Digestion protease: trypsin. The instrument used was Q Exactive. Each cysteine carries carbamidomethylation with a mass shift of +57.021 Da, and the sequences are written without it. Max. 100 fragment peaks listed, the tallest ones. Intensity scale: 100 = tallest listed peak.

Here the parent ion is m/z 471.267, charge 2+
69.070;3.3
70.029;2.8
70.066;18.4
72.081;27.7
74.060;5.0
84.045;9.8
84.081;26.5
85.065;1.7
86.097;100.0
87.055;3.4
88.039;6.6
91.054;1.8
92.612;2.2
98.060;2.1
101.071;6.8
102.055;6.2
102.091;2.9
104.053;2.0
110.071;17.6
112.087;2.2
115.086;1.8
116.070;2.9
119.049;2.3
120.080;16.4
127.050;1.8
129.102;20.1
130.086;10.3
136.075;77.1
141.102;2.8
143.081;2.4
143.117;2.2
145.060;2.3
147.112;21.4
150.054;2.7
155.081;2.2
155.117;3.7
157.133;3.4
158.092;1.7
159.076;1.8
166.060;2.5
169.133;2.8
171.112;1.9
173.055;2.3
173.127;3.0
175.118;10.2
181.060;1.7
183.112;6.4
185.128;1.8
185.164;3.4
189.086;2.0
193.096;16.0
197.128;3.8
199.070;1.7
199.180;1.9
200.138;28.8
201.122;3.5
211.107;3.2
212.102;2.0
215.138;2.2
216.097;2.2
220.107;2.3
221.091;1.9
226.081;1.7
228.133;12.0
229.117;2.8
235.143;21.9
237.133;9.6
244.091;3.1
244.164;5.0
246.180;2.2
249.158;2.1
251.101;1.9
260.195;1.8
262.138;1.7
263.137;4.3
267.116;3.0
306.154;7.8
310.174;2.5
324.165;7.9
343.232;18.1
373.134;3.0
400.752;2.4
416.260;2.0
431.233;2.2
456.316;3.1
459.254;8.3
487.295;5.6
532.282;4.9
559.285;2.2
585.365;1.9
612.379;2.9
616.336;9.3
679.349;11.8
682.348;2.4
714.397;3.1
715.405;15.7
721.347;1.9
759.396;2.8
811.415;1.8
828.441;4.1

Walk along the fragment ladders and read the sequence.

Precursor record: m/z 471.267 | charge 2+ | neutral mass 940.519 Da.

y ions read from the C-terminal end; the starting point is water plus a proton (19.018):
y1 147.112: +128.094 = K
y2 246.180: +99.068 = V
y3 343.232: +97.052 = P
y4 456.316: +113.084 = L/I
y6 714.397: +258.081 = maybe E + E
y7 828.441: +114.044 = N
The whole peptide (MH+) lies 113.09 above the last y ion, matching L/I

These steps get as far as LN[258.081 Da]LPVK, leaving the gaps open. Each L may be isoleucine.

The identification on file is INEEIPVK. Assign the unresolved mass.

EE accounts for the 258.081 gap (calc. 258.085).
Total: 940.523 Da calculated, 940.519 Da from the precursor.

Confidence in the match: almost certain, 99%
Identified fragments:
ion	m/z
imm. P	70.066
imm. V	72.081
imm. E-H2O	84.045
imm. K-NH3	84.081
imm. L/I	86.097
imm. N	87.055
imm. E	102.055
y1-H2O	129.102
y1-NH3	130.086
y1	147.112
a2	200.138
b2-NH3	211.107
b2	228.133
y2	246.180
y3	343.232
internal NEE	373.134
y4	456.316
y6	714.397
y7-NH3	811.415
y7	828.441